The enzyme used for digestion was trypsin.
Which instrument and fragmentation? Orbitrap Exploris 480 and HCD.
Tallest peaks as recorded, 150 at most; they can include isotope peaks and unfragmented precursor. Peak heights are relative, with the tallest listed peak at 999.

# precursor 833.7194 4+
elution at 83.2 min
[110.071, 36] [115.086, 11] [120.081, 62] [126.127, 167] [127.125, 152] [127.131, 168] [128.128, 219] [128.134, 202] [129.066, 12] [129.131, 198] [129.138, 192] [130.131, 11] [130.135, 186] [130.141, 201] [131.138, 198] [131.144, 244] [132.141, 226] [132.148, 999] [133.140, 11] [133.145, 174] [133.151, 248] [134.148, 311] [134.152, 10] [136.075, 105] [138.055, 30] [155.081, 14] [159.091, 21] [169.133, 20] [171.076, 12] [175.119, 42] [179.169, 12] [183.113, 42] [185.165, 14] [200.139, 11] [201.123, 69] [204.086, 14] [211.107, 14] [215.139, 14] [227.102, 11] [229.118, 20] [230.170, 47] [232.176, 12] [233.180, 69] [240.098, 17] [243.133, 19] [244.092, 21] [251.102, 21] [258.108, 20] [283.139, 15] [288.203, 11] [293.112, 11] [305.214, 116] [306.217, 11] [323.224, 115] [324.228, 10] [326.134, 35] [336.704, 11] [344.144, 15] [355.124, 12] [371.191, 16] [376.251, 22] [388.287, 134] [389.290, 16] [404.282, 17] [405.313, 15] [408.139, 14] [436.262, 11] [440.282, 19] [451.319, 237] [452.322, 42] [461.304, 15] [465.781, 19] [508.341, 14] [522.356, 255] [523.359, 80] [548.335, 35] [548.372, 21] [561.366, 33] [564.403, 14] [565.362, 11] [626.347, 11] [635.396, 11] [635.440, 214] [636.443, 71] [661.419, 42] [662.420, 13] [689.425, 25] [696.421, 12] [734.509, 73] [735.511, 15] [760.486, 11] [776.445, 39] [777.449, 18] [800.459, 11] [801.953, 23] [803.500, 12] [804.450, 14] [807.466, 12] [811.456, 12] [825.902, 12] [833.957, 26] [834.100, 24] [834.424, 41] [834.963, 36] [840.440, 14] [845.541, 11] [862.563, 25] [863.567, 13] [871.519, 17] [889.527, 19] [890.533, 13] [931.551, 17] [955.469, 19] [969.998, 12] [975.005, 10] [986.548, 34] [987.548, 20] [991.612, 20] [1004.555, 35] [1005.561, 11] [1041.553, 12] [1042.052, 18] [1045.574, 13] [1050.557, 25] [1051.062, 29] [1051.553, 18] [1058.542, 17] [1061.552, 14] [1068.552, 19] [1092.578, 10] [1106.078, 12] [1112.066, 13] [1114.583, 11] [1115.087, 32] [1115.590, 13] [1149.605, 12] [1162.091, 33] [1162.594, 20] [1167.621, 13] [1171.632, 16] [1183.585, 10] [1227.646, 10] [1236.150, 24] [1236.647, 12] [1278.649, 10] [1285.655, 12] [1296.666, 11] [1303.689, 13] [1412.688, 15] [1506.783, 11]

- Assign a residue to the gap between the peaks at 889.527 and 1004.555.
  Observed difference: 115.028. Matching residue: aspartate (D). Residue mass: 115.027.

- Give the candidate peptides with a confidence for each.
  EVDLK[TMTpro]DYEDQQK[TMTpro]QLEQVIAK[TMTpro]
Conf.: confident

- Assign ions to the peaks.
  132.148	reporter ion
134.148	reporter ion
522.356	y2
133.151	reporter ion
131.144	reporter ion
451.319	y1
132.141	reporter ion
128.128	reporter ion
635.440	y3
128.134	reporter ion
130.141	reporter ion
131.138	reporter ion
129.131	reporter ion
129.138	reporter ion
130.135	reporter ion
133.145	reporter ion
127.131	reporter ion
126.127	reporter ion
127.125	reporter ion
305.214	intact tag
136.075	Imm-Y
523.359	y2 13C
734.509	y4
636.443	y3 13C
201.123	a2
661.419	internal DLK[TMTpro]
452.322	y1 13C
776.445	internal DLK[TMTpro]D
1004.555	b6
326.134	b3-18
548.335	internal K[TMTpro]D
986.548	b6-18
561.366	internal QK[TMTpro]
1051.062	b12(2+) 13C
862.563	y5
1050.557	b12(2+)
689.425	internal QQK[TMTpro]
244.092	internal DQ
258.108	internal EQ
991.612	y6
229.118	b2
987.548	b6-18 13C
889.527	b5
243.133	internal LE
1042.052	b12-17(2+)
777.449	internal DLK[TMTpro]D 13C
871.519	b5-18
240.098	internal EQ-18
371.191	internal QLE
735.511	y4 13C
344.144	b3
215.139	internal LE-28
408.139	internal DYE
211.107	b2-18
804.450	internal DQQK[TMTpro]
840.440	internal K[TMTpro]DYE
863.567	y5 13C
890.533	b5 13C
1167.621	b7
662.420	internal DLK[TMTpro] 13C
1041.553	b12-18(2+)
1149.605	b7-18
1106.078	b13-17(2+)
436.262	b5-18(2+)
130.131	reporter ion
845.541	y5-17
1296.666	b8
133.140	reporter ion
1005.561	b6 13C
306.217	intact tag 13C
293.112	internal YE
760.486	internal VDLK[TMTpro]
1114.583	b13(2+)
1278.649	b8-18
134.152	reporter ion

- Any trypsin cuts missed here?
  It contains 2, located after K5 and K12.

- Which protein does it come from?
  Fibrinogen alpha chain (FGA, P02671), residues 191 to 210.

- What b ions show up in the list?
  b2, b3, b5, b6, b7, b8, b12 and b13.

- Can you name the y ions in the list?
  y1, y2, y3, y4, y5 and y6.